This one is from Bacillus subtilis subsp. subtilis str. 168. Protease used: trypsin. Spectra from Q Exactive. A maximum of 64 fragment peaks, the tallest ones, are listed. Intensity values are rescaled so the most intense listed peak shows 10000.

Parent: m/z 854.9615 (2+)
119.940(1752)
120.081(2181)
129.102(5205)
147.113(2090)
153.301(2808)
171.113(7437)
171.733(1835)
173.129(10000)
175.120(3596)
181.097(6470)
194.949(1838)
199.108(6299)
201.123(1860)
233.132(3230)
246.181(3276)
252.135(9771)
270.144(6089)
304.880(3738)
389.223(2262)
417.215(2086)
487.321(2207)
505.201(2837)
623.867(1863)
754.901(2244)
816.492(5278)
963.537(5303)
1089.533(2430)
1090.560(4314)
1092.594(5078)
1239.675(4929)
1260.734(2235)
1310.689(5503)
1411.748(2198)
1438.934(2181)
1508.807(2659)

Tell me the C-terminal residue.
Lysine [K].

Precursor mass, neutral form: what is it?
Subtract 1.00728 from the m/z and multiply the result by 2: 1707.908 Da.

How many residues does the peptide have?
Peptide length = 16 residues.

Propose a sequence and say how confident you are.
TVPTAFEFTDIAGIVK - near certain, 99%

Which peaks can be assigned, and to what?
120.081 -> immonium F; 129.102 -> y1-H2O+; 147.113 -> y1+; 171.113 -> int. GI; 173.129 -> a2+; 181.097 -> int. PT-H2O; 199.108 -> int. PT; 201.123 -> b2+; 246.181 -> y2+; 252.135 -> int. PTA-H2O; 270.144 -> int. PTA; 417.215 -> int. PTAF; 487.321 -> y5+; 754.901 -> y14++; 816.492 -> y8+; 963.537 -> y9+; 1092.594 -> y10+; 1239.675 -> y11+; 1310.689 -> y12+; 1411.748 -> y13+; 1508.807 -> y14+

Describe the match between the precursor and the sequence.
theoretical_mz=854.9614; error=+0.1 ppm.

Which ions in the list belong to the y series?
y1, y2, y5, y8, y9, y10, y11, y12, y13 and y14.

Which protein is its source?
Ribosome-binding ATPase YchF (ychF, P37518), residues 63 to 78.

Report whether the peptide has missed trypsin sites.
Missed sites: 0.